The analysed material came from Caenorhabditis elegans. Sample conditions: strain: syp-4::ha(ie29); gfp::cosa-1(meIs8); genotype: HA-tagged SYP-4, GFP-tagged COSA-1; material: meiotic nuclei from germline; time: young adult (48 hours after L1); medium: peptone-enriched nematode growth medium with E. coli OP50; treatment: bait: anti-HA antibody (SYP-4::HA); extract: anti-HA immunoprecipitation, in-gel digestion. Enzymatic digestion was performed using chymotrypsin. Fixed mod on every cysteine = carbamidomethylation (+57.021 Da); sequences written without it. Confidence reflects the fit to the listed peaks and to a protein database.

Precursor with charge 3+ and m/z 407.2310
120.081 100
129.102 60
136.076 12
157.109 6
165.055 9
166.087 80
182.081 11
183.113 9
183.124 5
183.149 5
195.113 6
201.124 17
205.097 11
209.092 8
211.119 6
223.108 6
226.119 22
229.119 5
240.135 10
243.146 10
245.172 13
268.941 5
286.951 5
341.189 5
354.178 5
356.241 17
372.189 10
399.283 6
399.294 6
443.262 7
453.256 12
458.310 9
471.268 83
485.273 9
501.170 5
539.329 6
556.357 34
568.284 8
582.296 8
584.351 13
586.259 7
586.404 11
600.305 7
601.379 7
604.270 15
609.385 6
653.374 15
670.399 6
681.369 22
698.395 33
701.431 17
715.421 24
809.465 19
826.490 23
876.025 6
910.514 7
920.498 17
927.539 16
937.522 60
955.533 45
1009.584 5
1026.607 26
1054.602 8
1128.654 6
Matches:
* RAKDLNKEVF [near certain]
Modified residues: none
Molecular formula: C54H90N16O16
Calculated mass: 1218.6721 Da
Mass error: -0.7 ppm
Protein: Probable aconitate hydratase, mitochondrial (aco-2, P34455)
Location: 139-148
Organism: Caenorhabditis elegans
Neutral mass: 1218.671 Da
Residues the ladder does not order: R1-K3
Identified fragments: y1 166.087, b3 356.241, b4 471.268, b5 584.351, b6 698.395, b7 826.490, b8 955.533, b9 1054.602, b2-NH3 211.119, b4-H2O 453.256, b6-NH3 681.369, b6-NH3++ 341.189, b7-NH3 809.465, b8-H2O 937.522, a5 556.357, a6 670.399, a8 927.539, a9 1026.607, DL-CO internal 201.124, DL internal 229.119, NK internal 243.146, NKE-H2O internal 354.178, NKE internal 372.189, LNKE internal 485.273, Imm-F 120.081